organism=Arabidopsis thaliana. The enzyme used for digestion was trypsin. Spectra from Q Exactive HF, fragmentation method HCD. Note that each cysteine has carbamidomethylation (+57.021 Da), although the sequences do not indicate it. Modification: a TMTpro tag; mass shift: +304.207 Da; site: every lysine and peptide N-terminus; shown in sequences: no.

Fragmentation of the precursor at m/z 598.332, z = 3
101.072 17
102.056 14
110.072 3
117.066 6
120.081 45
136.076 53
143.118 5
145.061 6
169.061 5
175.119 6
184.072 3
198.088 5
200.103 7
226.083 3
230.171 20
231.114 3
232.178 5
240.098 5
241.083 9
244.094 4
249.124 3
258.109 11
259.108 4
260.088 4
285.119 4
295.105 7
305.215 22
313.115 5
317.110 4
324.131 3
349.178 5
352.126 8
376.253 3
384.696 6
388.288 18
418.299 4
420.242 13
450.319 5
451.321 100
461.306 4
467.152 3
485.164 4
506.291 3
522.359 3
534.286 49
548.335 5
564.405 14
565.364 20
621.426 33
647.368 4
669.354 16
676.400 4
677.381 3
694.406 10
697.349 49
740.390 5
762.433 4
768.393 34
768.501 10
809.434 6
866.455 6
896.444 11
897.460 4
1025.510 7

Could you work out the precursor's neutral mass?
Computed: 1791.974 Da. Method: (m/z − 1.00728) × 3.

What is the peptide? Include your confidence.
{"DNYAQEFGIK": 0.99}

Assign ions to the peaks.
y1 (451.32), y2 (564.41), y3 (621.43), y4 (768.50), b1 (420.24), b2 (534.29), b3 (697.35), b4 (768.39), b5 (896.44), a2 (506.29), a3 (669.35), a4 (740.39), int AQ (200.10), int QE-H2O (240.10), int QE (258.11), imm(Q) (101.07), imm(E) (102.06), imm(F) (120.08), imm(Y) (136.08), whole tag (305.22)

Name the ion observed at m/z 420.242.
m/z 420.242, ion b1, the first residue (D), charge 1+.

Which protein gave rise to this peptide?
Protein argonaute 1 (AGO1, O04379), residues 544 to 553 (not unique: other genes encoding it, 2).